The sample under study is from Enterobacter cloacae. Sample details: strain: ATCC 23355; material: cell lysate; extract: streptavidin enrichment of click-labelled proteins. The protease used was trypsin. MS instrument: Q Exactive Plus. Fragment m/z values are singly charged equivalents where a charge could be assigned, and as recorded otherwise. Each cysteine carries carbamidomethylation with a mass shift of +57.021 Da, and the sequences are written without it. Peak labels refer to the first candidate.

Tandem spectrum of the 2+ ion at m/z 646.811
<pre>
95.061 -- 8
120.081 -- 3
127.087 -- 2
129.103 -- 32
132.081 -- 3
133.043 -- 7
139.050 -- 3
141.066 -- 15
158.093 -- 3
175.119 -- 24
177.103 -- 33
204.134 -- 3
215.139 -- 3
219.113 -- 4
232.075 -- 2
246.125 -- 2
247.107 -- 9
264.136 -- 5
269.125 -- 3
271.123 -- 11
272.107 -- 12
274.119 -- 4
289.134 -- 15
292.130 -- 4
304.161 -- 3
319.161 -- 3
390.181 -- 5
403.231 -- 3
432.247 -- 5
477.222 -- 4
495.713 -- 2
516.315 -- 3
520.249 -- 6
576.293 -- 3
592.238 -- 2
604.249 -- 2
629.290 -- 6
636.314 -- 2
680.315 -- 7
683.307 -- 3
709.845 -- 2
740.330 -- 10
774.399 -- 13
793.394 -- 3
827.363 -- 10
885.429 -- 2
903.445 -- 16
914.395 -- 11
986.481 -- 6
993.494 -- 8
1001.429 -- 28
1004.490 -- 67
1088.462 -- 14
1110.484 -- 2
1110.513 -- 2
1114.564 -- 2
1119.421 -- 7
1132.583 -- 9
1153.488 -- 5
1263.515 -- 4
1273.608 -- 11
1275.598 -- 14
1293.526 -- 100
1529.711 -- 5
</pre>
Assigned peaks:
133.043 a(1)
158.093 y(1)-NH3
175.119 y(1)
271.123 b(2)-H2O
272.107 b(2)-NH3
289.134 b(2)
304.161 y(2)
390.181 b(3)
403.231 y(3)
516.315 y(4)
774.399 y(6)
885.429 y(7)-H2O
903.445 y(7)
986.481 y(8)-H2O
1004.490 y(8)
1114.564 y(9)-H2O
1132.583 y(9)
Peptide call: CKTEEELVER [0.99]
PTMs: only the fixed ones
Molecular formula: C52H89N15O21S
Theoretical neutral mass: 1291.6078 Da
Share of listed intensity explained: 32%
Bond coverage: 8 of 9
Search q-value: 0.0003
Source protein: Bifunctional protein HldE (hldE, A0A7H8UCX4)
Observed mass: 1291.607 Da